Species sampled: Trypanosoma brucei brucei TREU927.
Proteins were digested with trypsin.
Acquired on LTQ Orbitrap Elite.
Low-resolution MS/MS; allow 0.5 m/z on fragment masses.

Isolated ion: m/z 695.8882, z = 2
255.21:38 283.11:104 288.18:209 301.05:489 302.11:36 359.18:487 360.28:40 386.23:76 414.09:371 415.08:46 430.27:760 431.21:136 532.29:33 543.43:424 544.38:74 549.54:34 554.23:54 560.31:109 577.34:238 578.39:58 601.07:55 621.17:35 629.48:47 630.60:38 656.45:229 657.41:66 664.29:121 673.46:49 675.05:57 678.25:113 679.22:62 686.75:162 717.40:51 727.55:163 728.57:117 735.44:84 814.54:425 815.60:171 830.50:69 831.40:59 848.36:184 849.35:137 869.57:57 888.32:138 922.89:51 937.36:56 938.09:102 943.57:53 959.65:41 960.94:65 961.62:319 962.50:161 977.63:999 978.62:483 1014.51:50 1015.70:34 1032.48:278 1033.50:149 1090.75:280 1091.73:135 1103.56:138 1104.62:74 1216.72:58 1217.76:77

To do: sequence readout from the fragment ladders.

A neutral mass of 1389.762 Da follows from the precursor at m/z 695.8882 with charge 2+.

Take water plus a proton (19.018) as the start and read the y series from the C-terminus:
y2 288.18: +269.16 = a gap (could be L/I + R, in either order)
y3 359.18: +71.00 = A
y4 430.27: +71.09 = A
y5 543.43: +113.16 = L/I
y6 656.45: +113.02 = L/I
y7 727.55: +71.10 = A
y8 814.54: +86.99 = S
y9 977.63: +163.09 = Y
y10 1090.75: +113.12 = L/I
Subtracting the last y ion from MH+: 300.02 = a gap (could be H + Y, or N + W, in either order)

Reading from the N-terminal end, the b series starts at a proton (1.007):
b 301.05: +300.04 = a gap (could be H + Y, or N + W, in either order)
b 414.09: +113.04 = L/I
b 577.34: +163.25 = Y
b 664.29: +86.95 = S
b 735.44: +71.15 = A
b 848.36: +112.92 = L/I
b 961.62: +113.26 = L/I
b 1032.48: +70.86 = A
b 1103.56: +71.08 = A
b 1216.72: +113.16 = L/I
Step from the last b ion to MH+ less water: 156.04 = R

The steps fix [gap 300.04]LYSALLAALR, where a mass stands for residues that they leave open. Leu and Ile weigh the same, so both are written L.

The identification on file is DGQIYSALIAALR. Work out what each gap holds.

DGQ accounts for the 300.04 gap (calc. 300.107).
Its calculated mass is 1389.762 Da, and the precursor gives 1389.762.

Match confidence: high
Assignments: 288.18 (y2 +LR); 359.18 (y3 +A); 430.27 (y4 +A); 543.43 (y5 +I); 656.45 (y6 +L); 727.55 (y7 +A); 814.54 (y8 +S); 977.63 (y9 +Y); 1090.75 (y10 +I); 301.05 (b3 +DGQ); 414.09 (b4 +I); 577.34 (b5 +Y); 664.29 (b6 +S); 735.44 (b7 +A); 848.36 (b8 +L); 961.62 (b9 +I); 1032.48 (b10 +A); 1103.56 (b11 +A); 1216.72 (b12 +L); 959.65 (y9-H2O); 283.11 (b3-H2O); 560.31 (b5-NH3); 717.40 (b7-H2O); 830.50 (b8-H2O); 943.57 (b9-H2O); 1014.51 (b10-H2O); 386.23 (a4); 686.75 (precursor-H2O++); 360.28 (y3 13C); 415.08 (b4 13C); 431.21 (y4 13C); 544.38 (y5 13C); 578.39 (b5 13C); 657.41 (y6 13C); 815.60 (y8 13C); 962.50 (b9 13C); 978.62 (y9 13C); 1015.70 (b10-H2O 13C); 1033.50 (b10 13C); 1091.73 (y10 13C); 1104.62 (b11 13C)